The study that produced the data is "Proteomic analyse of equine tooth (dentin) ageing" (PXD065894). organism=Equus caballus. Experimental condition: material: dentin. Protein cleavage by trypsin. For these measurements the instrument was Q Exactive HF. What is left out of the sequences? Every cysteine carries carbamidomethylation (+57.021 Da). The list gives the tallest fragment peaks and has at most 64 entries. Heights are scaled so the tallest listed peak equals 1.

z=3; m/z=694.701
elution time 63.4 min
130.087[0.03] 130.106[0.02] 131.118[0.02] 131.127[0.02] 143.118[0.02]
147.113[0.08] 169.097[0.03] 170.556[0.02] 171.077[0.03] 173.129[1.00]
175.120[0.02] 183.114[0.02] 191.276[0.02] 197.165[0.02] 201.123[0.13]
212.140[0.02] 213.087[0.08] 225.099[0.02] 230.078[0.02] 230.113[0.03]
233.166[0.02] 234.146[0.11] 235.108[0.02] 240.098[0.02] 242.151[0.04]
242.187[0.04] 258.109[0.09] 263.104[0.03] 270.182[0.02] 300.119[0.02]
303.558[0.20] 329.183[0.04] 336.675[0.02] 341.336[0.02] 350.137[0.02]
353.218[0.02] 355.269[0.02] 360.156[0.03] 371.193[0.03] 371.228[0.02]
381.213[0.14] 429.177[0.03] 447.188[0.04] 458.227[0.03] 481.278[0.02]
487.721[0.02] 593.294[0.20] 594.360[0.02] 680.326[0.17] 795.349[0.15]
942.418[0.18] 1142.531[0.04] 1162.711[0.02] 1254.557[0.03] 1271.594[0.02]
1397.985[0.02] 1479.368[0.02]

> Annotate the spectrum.
147.113 -> y(1) +K, 234.146 -> y(2) +S, 381.213 -> y(3) +F, 593.294 -> y(5) +PD, 680.326 -> y(6) +S, 795.349 -> y(7) +D, 942.418 -> y(8) +F, 1142.531 -> y(10) +SL, 201.123 -> b(2) +SL, 329.183 -> b(3) +Q, 458.227 -> b(4) +E, 130.087 -> y(1)-NH3, 183.114 -> b(2)-H2O, 173.129 -> a(2), 213.087 -> internal PD, 230.113 -> internal QE-CO, 235.108 -> internal FS, 240.098 -> internal QE-H2O, 242.151 -> internal LQ, 242.187 -> internal IK, 258.109 -> internal QE, 263.104 -> internal FD, 300.119 -> internal DSP, 350.137 -> internal FDS, 353.218 -> internal EIK-H2O, 355.269 -> internal IKL, 360.156 -> internal PDF, 371.193 -> internal LQE, 371.228 -> internal EIK, 447.188 -> internal FDSP

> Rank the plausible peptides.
{"SLQEIKLQSLFDSPDFSK": "99%"}

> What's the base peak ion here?
Ion: a(2). m/z: 173.129. Corresponds to the first 2 residues (SL), charge 1+, minus CO.

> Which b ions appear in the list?
b2, b3 and b4.

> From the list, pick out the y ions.
y1, y2, y3, y5, y6, y7, y8 and y10.